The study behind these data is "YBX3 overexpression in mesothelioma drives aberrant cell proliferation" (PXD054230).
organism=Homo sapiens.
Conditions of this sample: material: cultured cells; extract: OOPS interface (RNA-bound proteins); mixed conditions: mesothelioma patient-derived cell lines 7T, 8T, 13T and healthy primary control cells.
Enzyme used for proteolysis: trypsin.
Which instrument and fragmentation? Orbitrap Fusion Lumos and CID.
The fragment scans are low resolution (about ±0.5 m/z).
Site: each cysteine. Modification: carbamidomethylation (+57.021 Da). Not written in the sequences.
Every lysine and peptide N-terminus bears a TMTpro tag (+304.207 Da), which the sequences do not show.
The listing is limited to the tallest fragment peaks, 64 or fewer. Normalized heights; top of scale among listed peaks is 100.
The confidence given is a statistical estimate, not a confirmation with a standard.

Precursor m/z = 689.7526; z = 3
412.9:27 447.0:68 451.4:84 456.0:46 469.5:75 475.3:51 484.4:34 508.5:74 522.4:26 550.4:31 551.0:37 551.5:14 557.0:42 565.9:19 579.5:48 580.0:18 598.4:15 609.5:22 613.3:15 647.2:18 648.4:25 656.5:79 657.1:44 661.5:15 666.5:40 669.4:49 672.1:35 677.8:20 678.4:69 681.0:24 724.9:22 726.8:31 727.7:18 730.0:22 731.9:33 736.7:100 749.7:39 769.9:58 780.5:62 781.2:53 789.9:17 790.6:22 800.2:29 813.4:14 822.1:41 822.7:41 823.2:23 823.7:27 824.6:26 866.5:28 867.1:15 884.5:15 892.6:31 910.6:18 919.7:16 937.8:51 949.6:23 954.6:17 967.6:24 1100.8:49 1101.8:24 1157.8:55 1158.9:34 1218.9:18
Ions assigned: 451.4 y1 +K | 508.5 y2 +G | 609.5 y3 +T | 666.5 y4 +G | 813.4 y5 +F | 910.6 y6 +P | 456.0 y6++ | 967.6 y7 +G | 484.4 y7++ | 565.9 y8++ +Y | 598.4 b3 +VPP | 937.8 b6 +LLI | 1100.8 b7 +Y | 551.0 b7++ | 1157.8 b8 +G | 579.5 b8++ | 730.0 b11++ +PFG | 780.5 b12++ +T | 949.6 y7-H2O | 919.7 b6-H2O | 800.2 b13-H2O++ | 1101.8 b7 M+1 | 1158.9 b8 M+1
ID: VPPLLIYGPFGTGK (very high)
Modifications: only the fixed ones
Molecular formula: C88[13C]14H161N17[15N]4O23
Calculated mass: 2066.2425 Da
Explained intensity: 37%
Backbone bonds with an ion: 9 of 13
Protein: 3'-5' exoribonuclease HELZ2 (HELZ2, Q9BYK8)
Position in protein: 784-797
Species: Homo sapiens
Order not shown by the fragments: V1-P3